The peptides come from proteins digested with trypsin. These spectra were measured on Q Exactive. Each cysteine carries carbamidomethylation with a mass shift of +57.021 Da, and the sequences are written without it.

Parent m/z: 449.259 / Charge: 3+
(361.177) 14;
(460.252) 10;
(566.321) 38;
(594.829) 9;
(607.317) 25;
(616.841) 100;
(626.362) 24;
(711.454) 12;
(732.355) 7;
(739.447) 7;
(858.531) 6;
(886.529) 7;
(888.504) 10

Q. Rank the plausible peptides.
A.
* ITSRPAIFVADR (very high)

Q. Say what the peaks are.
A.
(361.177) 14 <y3>;
(460.252) 10 <y4>;
(566.321) 38 <y10^2>;
(594.829) 9 <?>;
(607.317) 25 <y5>;
(616.841) 100 <y11^2>;
(626.362) 24 <b6>;
(711.454) 12 <a7>;
(732.355) 7 <?>;
(739.447) 7 <b7>;
(858.531) 6 <?>;
(886.529) 7 <b8>;
(888.504) 10 <y8>

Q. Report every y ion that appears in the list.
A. y3, y4, y5, y8, y10 and y11.